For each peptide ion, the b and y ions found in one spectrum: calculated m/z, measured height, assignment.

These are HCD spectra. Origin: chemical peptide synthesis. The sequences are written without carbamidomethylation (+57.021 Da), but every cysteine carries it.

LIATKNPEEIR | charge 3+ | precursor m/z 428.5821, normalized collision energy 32
[
175.119 ... 90 y1
227.175 ... 110 b2
264.181 ... 10 b5^2
288.203 ... 190 y2
322.174 ... 50 y5^2
379.196 ... 10 y6^2
417.246 ... 90 y3
443.243 ... 140 y7^2
493.767 ... 50 y8^2
529.285 ... 160 y9^2
546.288 ... 50 y4
585.828 ... 40 y10^2
643.341 ... 999 y5
757.384 ... 609 y6
885.479 ... 140 y7
986.527 ... 40 y8
]

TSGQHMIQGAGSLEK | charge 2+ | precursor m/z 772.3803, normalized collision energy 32
[
147.113 ... 533 y1
189.087 ... 266 b2
276.155 ... 466 y2
374.167 ... 200 b4
389.239 ... 200 y3
476.271 ... 133 y4
511.226 ... 533 b5
533.293 ... 333 y5
534.748 ... 133 b11^2
578.264 ... 133 b12^2
585.800 ... 932 y11^2
604.330 ... 133 y6
642.266 ... 866 b6
661.352 ... 866 y7
678.340 ... 599 y13^2
721.856 ... 333 y14^2
755.350 ... 666 b7
789.410 ... 533 y8
883.409 ... 400 b8
902.494 ... 932 y9
940.431 ... 133 b9
1011.468 ... 266 b10
1033.535 ... 999 y10
1068.489 ... 133 b11
1155.521 ... 266 b12
1170.594 ... 599 y11
1268.605 ... 133 b13
1397.648 ... 200 b14
]

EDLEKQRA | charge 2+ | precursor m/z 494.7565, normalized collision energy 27
[
245.077 ... 346 b2
246.156 ... 154 y2
358.161 ... 115 b3
372.722 ... 999 y6^2
374.215 ... 461 y3
430.235 ... 500 y7^2
450.233 ... 538 b7^2
487.203 ... 77 b4
502.310 ... 730 y4
631.352 ... 692 y5
744.436 ... 346 y6
]

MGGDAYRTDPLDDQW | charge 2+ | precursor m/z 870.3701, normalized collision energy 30
[
189.069 ... 110 b2
205.097 ... 240 y1
246.091 ... 80 b3
333.156 ... 120 y2
361.118 ... 110 b4
432.155 ... 110 b5
484.201 ... 40 b9^2
532.727 ... 40 b10^2
563.210 ... 30 y4
646.782 ... 110 b12^2
704.296 ... 110 b13^2
751.319 ... 130 b7
768.325 ... 60 b14^2
773.346 ... 190 y6
852.367 ... 70 b8
967.394 ... 999 b9
1064.447 ... 30 b10
1145.522 ... 50 y9
1177.531 ... 300 b11
1292.558 ... 320 b12
1308.585 ... 40 y10
1407.584 ... 300 b13
1535.643 ... 90 b14
]

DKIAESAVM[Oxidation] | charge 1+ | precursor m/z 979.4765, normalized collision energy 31
[
166.053 ... 350 y1
244.129 ... 370 b2
265.122 ... 460 y2
336.159 ... 120 y3
357.213 ... 380 b3
423.191 ... 170 y4
428.250 ... 420 b4
552.233 ... 120 y5
557.293 ... 669 b5
623.271 ... 140 y6
644.325 ... 410 b6
715.362 ... 959 b7
736.355 ... 90 y7
814.430 ... 999 b8
864.450 ... 80 y8
]

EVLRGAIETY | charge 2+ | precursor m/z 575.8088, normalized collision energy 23
[
182.081 ... 599 y1
229.118 ... 70 b2
283.129 ... 769 y2
370.227 ... 20 b7^2
412.171 ... 110 y3
434.748 ... 90 b8^2
485.272 ... 240 b9^2
498.303 ... 50 b4
525.255 ... 30 y4
626.362 ... 110 b6
739.446 ... 440 b7
809.415 ... 40 y7
868.489 ... 999 b8
922.499 ... 120 y8
969.536 ... 609 b9
]